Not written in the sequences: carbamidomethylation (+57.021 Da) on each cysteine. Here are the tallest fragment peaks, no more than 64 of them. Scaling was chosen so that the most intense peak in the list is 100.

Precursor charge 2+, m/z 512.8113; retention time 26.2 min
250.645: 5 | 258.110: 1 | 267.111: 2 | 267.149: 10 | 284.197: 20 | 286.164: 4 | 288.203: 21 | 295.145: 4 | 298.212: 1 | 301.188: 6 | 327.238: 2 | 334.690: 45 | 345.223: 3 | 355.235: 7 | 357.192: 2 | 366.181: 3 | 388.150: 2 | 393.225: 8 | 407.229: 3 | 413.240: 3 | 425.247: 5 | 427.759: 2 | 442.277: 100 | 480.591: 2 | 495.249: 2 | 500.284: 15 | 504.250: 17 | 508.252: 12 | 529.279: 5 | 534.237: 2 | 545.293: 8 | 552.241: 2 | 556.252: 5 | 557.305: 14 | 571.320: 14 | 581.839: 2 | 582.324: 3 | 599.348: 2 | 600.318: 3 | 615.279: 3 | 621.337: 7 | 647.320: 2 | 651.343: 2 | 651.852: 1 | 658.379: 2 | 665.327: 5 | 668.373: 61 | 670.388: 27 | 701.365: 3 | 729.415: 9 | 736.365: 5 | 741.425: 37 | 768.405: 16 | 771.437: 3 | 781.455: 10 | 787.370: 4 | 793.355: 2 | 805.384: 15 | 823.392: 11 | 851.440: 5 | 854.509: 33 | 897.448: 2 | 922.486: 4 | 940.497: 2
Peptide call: AVLALDPGLR
Probability correct: 99%
Formula: C46H81N13O13; Theoretical neutral mass: 1023.6077 Da; Mass error: +0.4 ppm; Explained intensity: 43%; Bonds covered: 7 of 9; Protein: S1 RNA binding domain protein (MXAN_1391, Q1DCH5); Residues: 320-329; Observed mass: 1023.608 Da
Assigned peaks: y(4) at 442.277; y(7) at 741.425; y(8) at 854.509; y(6) at 670.388; y(2) at 288.203; b(3) at 284.197; y(5) at 557.305; b(4) at 355.235; y(4)-NH3 at 425.247; LALD internal at 413.240; y(3) at 345.223; y(8)++ at 427.759; a(4) at 327.238; LAL internal at 298.212
Looks chimeric with: QEFLDFAR (2+), giving b(2) at 258.110; y(3) at 393.225; y(4) at 508.252; y(5) at 621.337; y(6) at 768.405; y(7) at 897.448

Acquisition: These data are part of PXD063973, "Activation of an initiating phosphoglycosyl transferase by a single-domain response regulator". Sample from Myxococcus xanthus DK 1622. Experimental condition: strain: DK1622 background; material: cells. The protease used was trypsin. The measurements used Orbitrap Exploris 480 as the mass spectrometer and HCD for fragmentation.